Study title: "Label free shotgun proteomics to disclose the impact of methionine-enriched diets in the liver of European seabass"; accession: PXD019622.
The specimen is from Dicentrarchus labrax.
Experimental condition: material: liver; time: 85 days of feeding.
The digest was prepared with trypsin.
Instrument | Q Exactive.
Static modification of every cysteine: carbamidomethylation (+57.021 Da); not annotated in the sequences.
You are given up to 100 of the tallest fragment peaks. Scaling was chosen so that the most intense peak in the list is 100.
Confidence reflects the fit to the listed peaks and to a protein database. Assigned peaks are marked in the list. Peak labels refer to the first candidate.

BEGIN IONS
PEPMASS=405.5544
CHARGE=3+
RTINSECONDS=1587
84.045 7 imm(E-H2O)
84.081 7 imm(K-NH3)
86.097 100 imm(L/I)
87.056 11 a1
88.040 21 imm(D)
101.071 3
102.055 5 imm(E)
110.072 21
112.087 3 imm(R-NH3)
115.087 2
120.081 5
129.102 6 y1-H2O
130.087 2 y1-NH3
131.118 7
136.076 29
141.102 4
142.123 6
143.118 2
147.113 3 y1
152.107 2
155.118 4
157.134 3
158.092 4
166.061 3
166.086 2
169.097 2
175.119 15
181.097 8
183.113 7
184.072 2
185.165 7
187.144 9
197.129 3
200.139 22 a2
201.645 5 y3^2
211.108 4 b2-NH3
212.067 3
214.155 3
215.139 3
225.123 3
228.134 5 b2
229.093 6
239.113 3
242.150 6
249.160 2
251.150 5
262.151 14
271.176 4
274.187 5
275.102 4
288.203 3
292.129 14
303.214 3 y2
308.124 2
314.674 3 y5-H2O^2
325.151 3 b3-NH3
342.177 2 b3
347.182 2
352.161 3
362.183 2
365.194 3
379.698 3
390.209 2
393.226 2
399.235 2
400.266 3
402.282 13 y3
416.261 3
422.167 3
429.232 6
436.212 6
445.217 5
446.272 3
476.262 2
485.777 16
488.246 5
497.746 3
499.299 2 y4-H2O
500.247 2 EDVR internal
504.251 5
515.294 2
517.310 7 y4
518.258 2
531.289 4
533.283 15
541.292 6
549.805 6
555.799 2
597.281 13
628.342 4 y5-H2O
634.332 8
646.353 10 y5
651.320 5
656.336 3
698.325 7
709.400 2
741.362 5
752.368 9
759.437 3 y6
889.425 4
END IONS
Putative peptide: NLNNIEDVRK (confidence 99%)
Molecular formula: C50H87N17O18
Calculated monoisotopic mass: 1213.6415 Da
Precursor error: -0.1 ppm
Intensity explained: 39%
Bonds covered: 8 of 9
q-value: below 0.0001
From protein: inorganic diphosphatase (ppa2, A0A8C4EEJ7)
Protein's organism: Dicentrarchus labrax
Precursor neutral mass: 1213.641 Da
Order not shown by the fragments: N1-L2
Likely also present: VNIHTFNQSR (3+), giving 175.119 -> y1, 262.151 -> y2, 390.209 -> y3, 504.251 -> y4, 651.320 -> y5, 752.368 -> y6, 889.425 -> y7